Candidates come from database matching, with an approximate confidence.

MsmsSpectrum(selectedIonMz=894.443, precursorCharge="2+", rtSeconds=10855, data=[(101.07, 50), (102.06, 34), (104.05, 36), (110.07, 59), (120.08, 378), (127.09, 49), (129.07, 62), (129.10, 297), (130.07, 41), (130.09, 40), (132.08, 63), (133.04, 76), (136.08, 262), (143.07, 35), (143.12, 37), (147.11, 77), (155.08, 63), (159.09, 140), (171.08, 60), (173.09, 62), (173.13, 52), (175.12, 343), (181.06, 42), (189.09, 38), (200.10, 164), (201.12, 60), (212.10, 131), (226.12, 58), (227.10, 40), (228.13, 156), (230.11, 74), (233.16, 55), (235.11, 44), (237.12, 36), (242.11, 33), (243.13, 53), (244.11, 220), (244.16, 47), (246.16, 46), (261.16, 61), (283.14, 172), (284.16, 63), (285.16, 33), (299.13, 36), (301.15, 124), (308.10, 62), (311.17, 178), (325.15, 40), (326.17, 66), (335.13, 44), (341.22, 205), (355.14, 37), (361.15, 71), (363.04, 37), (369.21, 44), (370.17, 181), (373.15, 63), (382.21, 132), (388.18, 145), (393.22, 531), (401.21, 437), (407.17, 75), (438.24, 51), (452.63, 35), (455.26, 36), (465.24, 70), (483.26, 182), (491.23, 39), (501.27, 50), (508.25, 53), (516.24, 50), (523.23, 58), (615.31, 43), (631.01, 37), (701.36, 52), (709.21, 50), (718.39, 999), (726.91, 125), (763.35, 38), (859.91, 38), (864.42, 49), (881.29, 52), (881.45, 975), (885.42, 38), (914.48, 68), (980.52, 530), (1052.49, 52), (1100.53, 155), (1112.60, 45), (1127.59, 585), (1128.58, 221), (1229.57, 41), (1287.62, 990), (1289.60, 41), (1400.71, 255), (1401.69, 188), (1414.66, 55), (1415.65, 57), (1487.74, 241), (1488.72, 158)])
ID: AGATSLC(+57.02)FVYPLDFAR 99%
PTMs: carbamidomethylation on C7
Elemental formula: C82H122N20O23S
Calculated mass: 1786.8712 Da
Matched intensity: 63%
Bond coverage: 13 of 15
Fragment annotation: 175.12 [y1] | 246.16 [y2] | 393.22 [y3] | 508.25 [y4] | 718.39 [y6] | 881.45 [y7] | 980.52 [y8] | 1127.59 [y9] | 1287.62 [y10] | 1400.71 [y11] | 1487.74 [y12] | 129.07 [b2] | 200.10 [b3] | 301.15 [b4] | 388.18 [b5] | 501.27 [b6] | 491.23 [y4-NH3] | 701.36 [y6-NH3] | 864.42 [y7-NH3] | 283.14 [b4-H2O] | 370.17 [b5-H2O] | 483.26 [b6-H2O] | 1052.49 [b10-H2O] | 101.07 [a2] | 155.08 [int AT-H2O] | 171.08 [int TS-H2O] | 173.09 [int AT] | 173.13 [int SL-CO] | 189.09 [int TS] | 201.12 [int SL] | 212.10 [int GAT-H2O] | 230.11 [int GAT] | 308.10 [int C(+57.02)F] | 326.17 [int PLD] | 361.15 [int SLC(+57.02)] | 407.17 [int C(+57.02)FV] | 120.08 [imm(F)] | 133.04 [imm(C(cam))] | 136.08 [imm(Y)]

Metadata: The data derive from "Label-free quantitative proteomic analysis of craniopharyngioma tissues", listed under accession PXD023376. Origin (species): Homo sapiens. The sample: material: tumor tissue; clinical group: papillary craniopharyngioma. Peptides were generated by digestion with trypsin. The instrument was Q Exactive Plus, and the fragmentation method was HCD.